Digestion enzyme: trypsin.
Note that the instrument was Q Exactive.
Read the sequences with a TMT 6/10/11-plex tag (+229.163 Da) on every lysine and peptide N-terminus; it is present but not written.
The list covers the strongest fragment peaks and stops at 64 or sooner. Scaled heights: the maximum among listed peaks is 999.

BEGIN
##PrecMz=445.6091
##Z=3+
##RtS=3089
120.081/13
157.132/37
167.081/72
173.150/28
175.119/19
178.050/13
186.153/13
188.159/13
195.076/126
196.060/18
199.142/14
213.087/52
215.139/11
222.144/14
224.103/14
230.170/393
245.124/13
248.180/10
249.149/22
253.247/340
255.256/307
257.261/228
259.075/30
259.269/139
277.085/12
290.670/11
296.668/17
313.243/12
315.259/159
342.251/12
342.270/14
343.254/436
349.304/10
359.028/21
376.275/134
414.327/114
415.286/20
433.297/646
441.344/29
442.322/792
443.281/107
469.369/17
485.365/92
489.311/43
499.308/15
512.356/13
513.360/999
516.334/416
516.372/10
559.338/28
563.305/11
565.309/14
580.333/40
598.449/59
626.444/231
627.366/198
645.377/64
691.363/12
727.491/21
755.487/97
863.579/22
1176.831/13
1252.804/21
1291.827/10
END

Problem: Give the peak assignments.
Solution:
376.28  y1
433.30  y2
580.33  y3
290.67  y3++
343.25  b1
442.32  b2
513.36  b3
626.44  b4
755.49  b5
415.29  y2-H2O
516.33  y3-CH4SO
563.31  y3-NH3
645.38  y4-CH4SO
691.36  y4-H2O
315.26  a1
414.33  a2
485.37  a3
598.45  a4
727.49  a5
259.08  int EM(+15.99)-H2O
277.09  int EM(+15.99)
230.17  whole tag

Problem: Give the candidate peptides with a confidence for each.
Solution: LVALEM(+15.99)GK (99%)